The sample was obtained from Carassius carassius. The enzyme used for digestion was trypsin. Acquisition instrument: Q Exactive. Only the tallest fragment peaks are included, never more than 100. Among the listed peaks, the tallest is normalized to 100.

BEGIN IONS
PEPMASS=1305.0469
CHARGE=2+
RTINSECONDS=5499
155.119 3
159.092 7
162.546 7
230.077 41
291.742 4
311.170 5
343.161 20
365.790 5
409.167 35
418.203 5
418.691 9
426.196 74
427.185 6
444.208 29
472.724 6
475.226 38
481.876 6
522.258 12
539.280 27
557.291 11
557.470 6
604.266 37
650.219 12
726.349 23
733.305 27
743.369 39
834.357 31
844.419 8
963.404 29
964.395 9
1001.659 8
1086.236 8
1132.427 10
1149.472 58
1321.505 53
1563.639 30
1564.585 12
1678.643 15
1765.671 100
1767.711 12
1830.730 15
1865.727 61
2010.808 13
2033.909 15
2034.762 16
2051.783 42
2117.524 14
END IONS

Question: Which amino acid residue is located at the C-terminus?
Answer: Residue: asparagine (N).

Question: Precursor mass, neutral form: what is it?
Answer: 2608.079 Da. Working: subtract the proton mass 1.00728 from the m/z, then multiply by 2.

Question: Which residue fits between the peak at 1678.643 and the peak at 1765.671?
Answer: With a residue mass of 87.032, serine (S) matches the gap of 87.028.

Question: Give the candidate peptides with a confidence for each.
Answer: DNLTLWTSDNQGDGEETEEGREN
Confidence: secure, 99%

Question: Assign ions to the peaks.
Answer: 1765.671 (y16), 426.196 (b4-H2O), 1149.472 (y10), 1321.505 (y12), 230.077 (b2), 743.369 (b6), 475.226 (y4), 604.266 (y5), 834.357 (y7), 963.404 (y8), 444.208 (b4), 733.305 (y6), 539.280 (b5-H2O), 726.349 (b6-NH3), 343.161 (b3), 2034.762 (y18-H2O), 1678.643 (y15), 557.291 (b5), 1132.427 (y10-NH3), 844.419 (b7), 159.092 (Imm-W), 427.185 (b4-NH3), 418.203 (y3)